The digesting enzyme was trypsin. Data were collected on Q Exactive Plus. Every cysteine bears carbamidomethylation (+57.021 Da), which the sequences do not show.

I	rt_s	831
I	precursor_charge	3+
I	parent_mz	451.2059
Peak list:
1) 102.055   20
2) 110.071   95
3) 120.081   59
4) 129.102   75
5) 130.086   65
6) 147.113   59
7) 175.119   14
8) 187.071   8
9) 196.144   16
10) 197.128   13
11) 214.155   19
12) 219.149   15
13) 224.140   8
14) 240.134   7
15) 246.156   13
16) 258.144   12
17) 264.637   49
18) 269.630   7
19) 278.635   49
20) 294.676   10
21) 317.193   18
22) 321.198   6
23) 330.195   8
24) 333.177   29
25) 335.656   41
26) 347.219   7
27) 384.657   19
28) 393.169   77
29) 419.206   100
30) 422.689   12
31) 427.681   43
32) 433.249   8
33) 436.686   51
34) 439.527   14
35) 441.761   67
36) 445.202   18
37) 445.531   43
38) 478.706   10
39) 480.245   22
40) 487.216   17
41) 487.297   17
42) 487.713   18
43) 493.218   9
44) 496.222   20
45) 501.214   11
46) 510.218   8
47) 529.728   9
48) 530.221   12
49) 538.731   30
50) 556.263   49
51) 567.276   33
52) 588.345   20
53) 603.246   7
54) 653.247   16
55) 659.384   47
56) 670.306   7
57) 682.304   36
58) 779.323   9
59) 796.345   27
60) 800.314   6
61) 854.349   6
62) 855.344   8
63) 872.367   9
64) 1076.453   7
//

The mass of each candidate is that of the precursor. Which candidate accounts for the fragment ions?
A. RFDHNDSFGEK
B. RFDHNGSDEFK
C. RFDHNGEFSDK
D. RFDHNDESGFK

Choose A, RFDHNDSFGEK.

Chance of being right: 99%
Marked peaks: imm(E) (102.055) | imm(H) (110.071) | imm(F) (120.081) | y1-H2O (129.102) | y1-NH3 (130.086) | y1 (147.113) | internal-GE (187.071) | y2-H2O (258.144) | b4-H2O++ (269.630) | b4++ (278.635) | y3 (333.177) | b5++ (335.656) | b6-NH3++ (384.657) | b6++ (393.169) | b3 (419.206) | b7-H2O++ (427.681) | b7++ (436.686) | p-H2O+++ (445.202) | p-NH3+++ (445.531) | y4 (480.245) | b8-H2O++ (501.214) | b8++ (510.218) | b9-H2O++ (529.728) | b9-NH3++ (530.221) | b9++ (538.731) | b4 (556.263) | y5 (567.276) | b10++ (603.246) | b5 (670.306) | y6 (682.304) | y7-NH3 (779.323) | y7 (796.345) | b7-H2O (854.349) | b7-NH3 (855.344) | b7 (872.367) | b9 (1076.453)